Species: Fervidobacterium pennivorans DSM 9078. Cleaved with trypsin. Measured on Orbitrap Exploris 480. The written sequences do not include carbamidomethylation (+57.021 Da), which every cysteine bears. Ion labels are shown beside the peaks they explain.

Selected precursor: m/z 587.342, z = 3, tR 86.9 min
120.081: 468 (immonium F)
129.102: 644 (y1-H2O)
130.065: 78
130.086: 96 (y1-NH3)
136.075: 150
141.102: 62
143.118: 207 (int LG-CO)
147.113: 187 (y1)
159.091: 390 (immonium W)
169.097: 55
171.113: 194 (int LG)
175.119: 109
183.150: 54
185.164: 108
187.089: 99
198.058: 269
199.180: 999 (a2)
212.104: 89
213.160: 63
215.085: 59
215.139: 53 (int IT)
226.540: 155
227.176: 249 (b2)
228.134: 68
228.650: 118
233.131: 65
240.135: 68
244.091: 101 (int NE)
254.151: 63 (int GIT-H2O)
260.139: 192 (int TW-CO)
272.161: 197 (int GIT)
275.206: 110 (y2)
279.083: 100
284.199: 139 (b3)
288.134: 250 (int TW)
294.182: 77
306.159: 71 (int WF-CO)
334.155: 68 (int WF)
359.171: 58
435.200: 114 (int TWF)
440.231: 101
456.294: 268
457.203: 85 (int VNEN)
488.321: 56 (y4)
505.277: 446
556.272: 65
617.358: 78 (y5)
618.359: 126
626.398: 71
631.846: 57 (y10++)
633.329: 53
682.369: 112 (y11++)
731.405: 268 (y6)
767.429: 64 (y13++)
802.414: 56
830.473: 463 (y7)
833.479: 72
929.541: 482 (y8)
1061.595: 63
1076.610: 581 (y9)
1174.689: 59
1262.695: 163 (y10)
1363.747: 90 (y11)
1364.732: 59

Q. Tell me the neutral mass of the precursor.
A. Using (m/z − 1.00728) × 3, the mass is 1759.004 Da.

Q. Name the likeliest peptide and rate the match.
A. LLGITWFVVNENVKK (confidence 99%)